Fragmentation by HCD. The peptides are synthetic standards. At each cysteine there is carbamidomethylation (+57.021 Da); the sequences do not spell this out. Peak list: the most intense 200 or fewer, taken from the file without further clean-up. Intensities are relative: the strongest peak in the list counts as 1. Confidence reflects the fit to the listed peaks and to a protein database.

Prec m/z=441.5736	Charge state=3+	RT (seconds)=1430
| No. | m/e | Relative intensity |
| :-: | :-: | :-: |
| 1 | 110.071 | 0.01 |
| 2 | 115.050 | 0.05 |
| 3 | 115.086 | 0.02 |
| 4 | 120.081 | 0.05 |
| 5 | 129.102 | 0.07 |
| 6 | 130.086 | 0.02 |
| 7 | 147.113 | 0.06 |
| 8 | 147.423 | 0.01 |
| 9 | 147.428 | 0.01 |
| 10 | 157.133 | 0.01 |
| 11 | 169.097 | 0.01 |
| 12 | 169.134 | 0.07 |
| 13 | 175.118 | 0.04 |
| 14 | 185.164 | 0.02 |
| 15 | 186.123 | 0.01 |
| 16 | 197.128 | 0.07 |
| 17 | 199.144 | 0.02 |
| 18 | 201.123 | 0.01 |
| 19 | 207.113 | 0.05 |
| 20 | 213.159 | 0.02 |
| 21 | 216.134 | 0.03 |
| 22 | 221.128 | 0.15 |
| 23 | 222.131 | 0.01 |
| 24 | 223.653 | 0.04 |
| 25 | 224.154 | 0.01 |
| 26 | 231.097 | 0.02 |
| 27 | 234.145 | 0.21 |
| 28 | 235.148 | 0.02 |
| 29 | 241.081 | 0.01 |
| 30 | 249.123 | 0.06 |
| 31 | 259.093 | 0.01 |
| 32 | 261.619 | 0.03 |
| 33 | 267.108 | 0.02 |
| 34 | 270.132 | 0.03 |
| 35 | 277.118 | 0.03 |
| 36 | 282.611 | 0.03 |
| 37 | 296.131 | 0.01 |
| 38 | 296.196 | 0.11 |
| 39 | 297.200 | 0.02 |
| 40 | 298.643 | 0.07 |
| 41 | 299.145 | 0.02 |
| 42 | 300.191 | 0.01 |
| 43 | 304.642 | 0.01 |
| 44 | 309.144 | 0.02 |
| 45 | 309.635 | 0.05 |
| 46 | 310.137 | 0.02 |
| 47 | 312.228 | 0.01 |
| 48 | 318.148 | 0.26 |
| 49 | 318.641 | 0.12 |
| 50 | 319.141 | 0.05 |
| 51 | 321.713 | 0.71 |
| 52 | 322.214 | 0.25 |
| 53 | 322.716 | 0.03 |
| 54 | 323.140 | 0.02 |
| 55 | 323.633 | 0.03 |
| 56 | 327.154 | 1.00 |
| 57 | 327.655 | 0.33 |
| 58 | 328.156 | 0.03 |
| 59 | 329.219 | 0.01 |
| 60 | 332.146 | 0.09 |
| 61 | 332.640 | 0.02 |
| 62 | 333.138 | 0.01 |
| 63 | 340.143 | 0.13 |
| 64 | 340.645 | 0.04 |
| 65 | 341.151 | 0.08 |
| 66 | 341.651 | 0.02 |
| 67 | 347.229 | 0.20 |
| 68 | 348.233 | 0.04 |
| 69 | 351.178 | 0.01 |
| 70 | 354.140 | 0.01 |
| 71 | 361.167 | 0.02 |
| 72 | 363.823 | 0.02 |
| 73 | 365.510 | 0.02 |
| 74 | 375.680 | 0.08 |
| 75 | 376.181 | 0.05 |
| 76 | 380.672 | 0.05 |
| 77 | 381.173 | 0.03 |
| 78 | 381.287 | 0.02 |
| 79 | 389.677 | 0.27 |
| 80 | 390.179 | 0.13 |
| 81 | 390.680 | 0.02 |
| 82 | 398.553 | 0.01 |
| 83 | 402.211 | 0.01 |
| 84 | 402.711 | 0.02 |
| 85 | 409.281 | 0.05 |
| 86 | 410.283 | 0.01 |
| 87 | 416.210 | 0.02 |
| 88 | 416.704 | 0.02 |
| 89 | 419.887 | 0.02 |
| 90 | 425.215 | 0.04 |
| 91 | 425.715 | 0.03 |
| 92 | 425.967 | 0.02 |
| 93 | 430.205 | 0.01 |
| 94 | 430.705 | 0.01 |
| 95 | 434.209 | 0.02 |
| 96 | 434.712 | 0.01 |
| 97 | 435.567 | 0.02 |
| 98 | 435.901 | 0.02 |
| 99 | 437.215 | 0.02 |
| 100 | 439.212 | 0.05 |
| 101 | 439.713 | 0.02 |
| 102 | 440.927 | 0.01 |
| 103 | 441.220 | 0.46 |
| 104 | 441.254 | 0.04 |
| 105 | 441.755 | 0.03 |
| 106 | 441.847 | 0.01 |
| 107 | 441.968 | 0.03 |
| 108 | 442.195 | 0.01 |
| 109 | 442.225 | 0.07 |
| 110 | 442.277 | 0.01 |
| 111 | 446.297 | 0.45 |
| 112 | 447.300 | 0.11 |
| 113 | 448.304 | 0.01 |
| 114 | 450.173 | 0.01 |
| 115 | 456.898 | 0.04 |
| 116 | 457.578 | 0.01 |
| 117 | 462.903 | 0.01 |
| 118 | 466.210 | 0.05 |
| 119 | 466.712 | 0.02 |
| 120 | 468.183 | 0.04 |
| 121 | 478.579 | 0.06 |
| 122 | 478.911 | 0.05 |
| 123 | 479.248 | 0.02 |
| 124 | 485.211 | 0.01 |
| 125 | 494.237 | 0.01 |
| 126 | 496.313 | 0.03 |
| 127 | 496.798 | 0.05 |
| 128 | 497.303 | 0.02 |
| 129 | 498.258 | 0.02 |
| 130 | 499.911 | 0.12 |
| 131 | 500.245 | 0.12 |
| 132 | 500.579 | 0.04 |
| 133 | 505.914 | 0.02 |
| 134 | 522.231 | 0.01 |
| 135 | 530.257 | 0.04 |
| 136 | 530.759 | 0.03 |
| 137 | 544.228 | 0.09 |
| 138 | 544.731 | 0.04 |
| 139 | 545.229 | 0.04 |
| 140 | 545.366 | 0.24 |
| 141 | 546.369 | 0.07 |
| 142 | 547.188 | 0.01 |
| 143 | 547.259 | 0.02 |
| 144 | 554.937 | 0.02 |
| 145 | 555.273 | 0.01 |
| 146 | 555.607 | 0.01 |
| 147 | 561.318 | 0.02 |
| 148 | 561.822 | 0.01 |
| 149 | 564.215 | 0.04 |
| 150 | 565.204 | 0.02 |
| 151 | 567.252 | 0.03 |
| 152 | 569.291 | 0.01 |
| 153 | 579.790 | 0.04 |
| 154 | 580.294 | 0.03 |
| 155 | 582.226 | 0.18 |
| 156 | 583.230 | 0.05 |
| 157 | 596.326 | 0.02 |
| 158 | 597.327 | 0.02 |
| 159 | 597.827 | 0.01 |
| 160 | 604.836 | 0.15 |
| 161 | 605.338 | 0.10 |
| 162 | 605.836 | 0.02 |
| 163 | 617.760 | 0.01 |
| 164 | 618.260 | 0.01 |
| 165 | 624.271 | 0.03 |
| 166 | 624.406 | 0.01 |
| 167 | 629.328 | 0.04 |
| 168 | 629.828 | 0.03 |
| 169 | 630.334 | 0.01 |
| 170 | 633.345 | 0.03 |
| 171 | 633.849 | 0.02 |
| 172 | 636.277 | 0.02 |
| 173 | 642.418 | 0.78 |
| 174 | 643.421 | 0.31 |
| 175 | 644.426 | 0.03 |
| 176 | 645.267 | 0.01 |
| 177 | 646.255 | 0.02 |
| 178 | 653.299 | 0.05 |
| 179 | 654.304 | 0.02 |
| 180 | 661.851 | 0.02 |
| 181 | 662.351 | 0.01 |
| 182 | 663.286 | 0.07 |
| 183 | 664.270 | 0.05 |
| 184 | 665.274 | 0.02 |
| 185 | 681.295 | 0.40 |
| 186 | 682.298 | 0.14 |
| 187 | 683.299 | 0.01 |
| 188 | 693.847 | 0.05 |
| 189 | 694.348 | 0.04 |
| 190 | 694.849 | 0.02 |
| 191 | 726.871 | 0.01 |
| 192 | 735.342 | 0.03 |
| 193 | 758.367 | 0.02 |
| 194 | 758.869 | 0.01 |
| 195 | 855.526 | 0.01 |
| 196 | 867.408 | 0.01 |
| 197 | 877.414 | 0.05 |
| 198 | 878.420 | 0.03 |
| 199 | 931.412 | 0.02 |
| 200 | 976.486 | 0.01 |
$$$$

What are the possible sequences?
GGSEHNVPVVISK (99%)

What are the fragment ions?
110.07: immonium H
115.05: b2
129.10: y1-H2O
130.09: y1-NH3
147.11: y1
169.13: internal VP-CO
185.16: internal VI-CO
197.13: internal VP
199.14: internal VV
201.12: internal IS
213.16: internal VI
216.13: y2-H2O
223.65: y4 2+
224.15: y4 2+ isotope
234.15: y2
235.15: y2 isotope
267.11: internal EH
282.61: b6-H2O 2+
296.20: internal VPV
297.20: internal VPV isotope
300.19: internal VIS
312.23: internal VVI
321.71: y6 2+
322.21: y6 2+ isotope
322.72: y6 2+ 2nd isotope
329.22: y3-H2O
332.15: b7-H2O 2+
332.64: b7-NH3 2+
333.14: b7-NH3 2+ isotope
341.15: b7 2+
341.65: b7 2+ isotope
347.23: y3
348.23: y3 isotope
351.18: internal HNV
354.14: internal SEH
380.67: b8-H2O 2+
381.17: b8-H2O 2+ isotope
389.68: b8 2+
390.18: b8 2+ isotope
390.68: b8 2+ 2nd isotope
409.28: internal PVVI
410.28: internal PVVI isotope
430.21: b9-H2O 2+
435.57: p-H2O 3+
435.90: p-NH3 3+
439.21: b9 2+
439.71: b9 2+ isotope
446.30: y4
447.30: y4 isotope
448.30: y4 2nd isotope
450.17: b5-H2O
468.18: b5
496.31: internal PVVIS
496.80: y9 2+
497.30: y9 2+ isotope
545.37: y5
546.37: y5 isotope
561.32: y10 2+
561.82: y10 2+ isotope
564.22: b6-H2O
565.20: b6-NH3
582.23: b6
583.23: b6 isotope
596.33: y11-NH3 2+
604.84: y11 2+
605.34: y11 2+ isotope
605.84: y11 2+ 2nd isotope
624.41: y6-H2O
633.35: y12 2+
633.85: y12 2+ isotope
642.42: y6
643.42: y6 isotope
644.43: y6 2nd isotope
653.30: a7
654.30: a7 isotope
663.29: b7-H2O
664.27: b7-NH3
665.27: b7-NH3 isotope
681.30: b7
682.30: b7 isotope
683.30: b7 2nd isotope
855.53: y8
877.41: b9
878.42: b9 isotope
976.49: b10